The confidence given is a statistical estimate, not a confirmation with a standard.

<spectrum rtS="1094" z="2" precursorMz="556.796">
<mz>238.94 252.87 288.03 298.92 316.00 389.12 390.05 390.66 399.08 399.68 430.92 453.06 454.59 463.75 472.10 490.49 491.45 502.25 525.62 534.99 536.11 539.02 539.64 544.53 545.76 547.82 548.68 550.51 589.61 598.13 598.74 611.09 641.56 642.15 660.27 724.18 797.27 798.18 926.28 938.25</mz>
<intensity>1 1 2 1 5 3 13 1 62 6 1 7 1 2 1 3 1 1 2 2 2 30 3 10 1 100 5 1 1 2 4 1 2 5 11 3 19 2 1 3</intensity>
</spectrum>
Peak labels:
389.12: y3+ +TLR
660.27: y6+ +TGL
797.27: y7+ +H
399.08: y7++
463.75: y8++ +E
316.00: b2+ +WE
453.06: b3+ +H
611.09: b5+ +TG
724.18: b6+ +L
938.25: b8+ +TL
642.15: y6-H2O+
390.05: y7-H2O++
547.82: precursor-H2O++
798.18: y7+ M+1
Sequences that fit: {"WEHTGLTLR": "high"}
Calculated mass: 1111.5774 Da
Source protein: Apolipoprotein B-100 (APOB, P04114)

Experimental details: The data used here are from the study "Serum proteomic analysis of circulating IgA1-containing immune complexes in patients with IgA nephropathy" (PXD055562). Sample origin: Homo sapiens. The protease used was trypsin. The spectra were recorded on LTQ Orbitrap Velos. Low-resolution MS/MS; allow 0.5 m/z on fragment masses.